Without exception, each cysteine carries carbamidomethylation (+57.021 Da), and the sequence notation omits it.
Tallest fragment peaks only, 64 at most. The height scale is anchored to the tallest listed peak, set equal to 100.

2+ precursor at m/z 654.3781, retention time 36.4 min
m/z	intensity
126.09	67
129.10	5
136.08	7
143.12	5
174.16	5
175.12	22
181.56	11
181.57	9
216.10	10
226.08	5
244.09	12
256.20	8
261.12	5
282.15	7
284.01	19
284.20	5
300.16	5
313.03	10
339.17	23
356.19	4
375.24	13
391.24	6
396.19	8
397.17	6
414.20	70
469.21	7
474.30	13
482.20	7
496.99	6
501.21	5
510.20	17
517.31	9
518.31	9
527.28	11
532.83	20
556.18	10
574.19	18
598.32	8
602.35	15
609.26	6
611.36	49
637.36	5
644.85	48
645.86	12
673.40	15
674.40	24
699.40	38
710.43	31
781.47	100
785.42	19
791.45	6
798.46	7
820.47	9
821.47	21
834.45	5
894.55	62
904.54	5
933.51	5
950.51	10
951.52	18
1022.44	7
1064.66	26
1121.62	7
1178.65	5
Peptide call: NEK(+42.01)IAVHVTVR
Probability correct: 99%
Could also be: -
Modified residues: acetylation on K3 | Chemical formula: C57H98N18O17 | Precursor error: +4.5 ppm | Matched intensity: 56% | Bond coverage: 8 of 10 | Measured neutral mass: 1306.742 Da
Ions assigned: 781.47 = y7, 414.20 = b3, 126.09 = Imm-K(ac)-NH3, 894.55 = y8, 611.36 = y5, 710.43 = y6, 1064.66 = y9, 175.12 = y1, 532.83 = y9²⁺, 474.30 = y4, 375.24 = y3, 645.86 = precursor-NH3²⁺, 244.09 = b2, 527.28 = b4, 216.10 = a2, 256.20 = int. K(+42.01)I-CO, 396.19 = b3-H2O, 598.32 = b5, 282.15 = int. EK(+42.01)-H2O, 397.17 = b3-NH3, 391.24 = y7²⁺, 834.45 = b7, 226.08 = b2-H2O, 143.12 = Imm-K(ac), 300.16 = int. EK(+42.01), 284.20 = int. K(+42.01)I

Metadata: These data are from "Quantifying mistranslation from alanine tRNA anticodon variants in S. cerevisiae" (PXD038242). The biological source of the sample is Saccharomyces cerevisiae. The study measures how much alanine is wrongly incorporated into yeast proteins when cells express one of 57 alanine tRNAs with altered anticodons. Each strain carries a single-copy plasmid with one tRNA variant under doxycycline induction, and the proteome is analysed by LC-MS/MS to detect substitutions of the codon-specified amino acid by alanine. Experimental condition: material: cells; medium: medium lacking leucine and uracil. The peptides come from proteins digested with trypsin. Acquisition details: instrument Orbitrap Eclipse, fragmentation HCD.